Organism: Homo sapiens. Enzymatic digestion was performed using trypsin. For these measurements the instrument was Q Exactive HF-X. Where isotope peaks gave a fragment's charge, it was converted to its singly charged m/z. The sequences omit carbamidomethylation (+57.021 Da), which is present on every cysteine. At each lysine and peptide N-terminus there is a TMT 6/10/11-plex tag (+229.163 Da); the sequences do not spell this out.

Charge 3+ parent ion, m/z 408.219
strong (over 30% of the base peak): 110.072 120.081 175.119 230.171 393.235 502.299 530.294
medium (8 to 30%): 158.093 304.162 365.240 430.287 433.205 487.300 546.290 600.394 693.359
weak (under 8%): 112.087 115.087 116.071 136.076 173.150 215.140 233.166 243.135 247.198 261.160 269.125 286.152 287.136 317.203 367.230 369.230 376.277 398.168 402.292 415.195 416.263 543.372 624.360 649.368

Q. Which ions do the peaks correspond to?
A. 175.12 -> y1 | 304.16 -> y2 | 433.21 -> y3 | 546.29 -> y4 | 693.36 -> y5 | 393.24 -> b1 | 530.29 -> b2 | 158.09 -> y1-17 | 286.15 -> y2-18 | 287.14 -> y2-17 | 415.20 -> y3-18 | 365.24 -> a1 | 502.30 -> a2 | 649.37 -> a3 | 215.14 -> int. LE-28 | 233.17 -> int. FL-28 | 243.14 -> int. LE | 261.16 -> int. FL | 110.07 -> Imm-H | 112.09 -> Imm-R-17 | 120.08 -> Imm-F | 136.08 -> Imm-Y | 230.17 -> whole tag

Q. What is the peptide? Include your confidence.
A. {"YHFLEER": 0.99}

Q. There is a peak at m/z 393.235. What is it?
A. The ion b1 gives the peak at m/z 393.235; it corresponds to the first residue (Y), charge 1+.

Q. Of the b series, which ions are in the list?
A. b1 and b2.